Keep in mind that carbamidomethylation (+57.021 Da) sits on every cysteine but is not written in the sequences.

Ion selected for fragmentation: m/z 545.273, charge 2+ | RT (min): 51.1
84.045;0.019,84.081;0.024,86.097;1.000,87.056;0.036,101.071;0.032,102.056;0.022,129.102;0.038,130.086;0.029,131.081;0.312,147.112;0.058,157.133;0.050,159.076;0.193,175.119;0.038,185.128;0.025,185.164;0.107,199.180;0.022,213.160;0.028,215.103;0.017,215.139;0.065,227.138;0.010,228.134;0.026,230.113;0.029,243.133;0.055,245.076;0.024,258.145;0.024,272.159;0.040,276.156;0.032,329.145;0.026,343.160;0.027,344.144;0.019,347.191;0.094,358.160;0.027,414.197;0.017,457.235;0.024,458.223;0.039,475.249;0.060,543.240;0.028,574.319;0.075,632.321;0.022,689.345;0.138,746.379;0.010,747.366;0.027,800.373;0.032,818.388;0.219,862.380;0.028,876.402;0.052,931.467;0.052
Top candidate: SAIEDVQAEK (0.99)
Modified residues: none; Matched intensity: 87%; Bonds covered: 8 of 9; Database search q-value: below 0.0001; Stretches of unproven order: S1-A2
Annotated peaks:
84.045	imm. E-H2O
84.081	imm. K-NH3
86.097	imm. L/I
101.071	imm. Q
102.056	imm. E
129.102	y1-H2O
130.086	y1-NH3
131.081	a2
147.112	y1
157.133	int. AI-CO
159.076	b2
185.128	int. AI
215.103	int. DV
215.139	int. IE-CO
228.134	int. VQ
243.133	int. IE
245.076	int. ED
258.145	y2-H2O
272.159	b3
276.156	y2
329.145	int. QAE
343.160	int. DVQ
344.144	int. EDV
347.191	y3
358.160	int. IED
414.197	int. DVQA
457.235	y4-H2O
458.223	y4-NH3
475.249	y4
574.319	y5
689.345	y6
800.373	y7-H2O
818.388	y7
931.467	y8

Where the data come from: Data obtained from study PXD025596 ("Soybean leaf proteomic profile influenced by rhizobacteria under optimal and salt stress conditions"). Species of origin: Glycine max. Sample conditions: material: leaf; setting: growth chamber, vermiculite; time: 28 days after planting. The peptides result from digestion with trypsin. Instrument used: Q Exactive HF.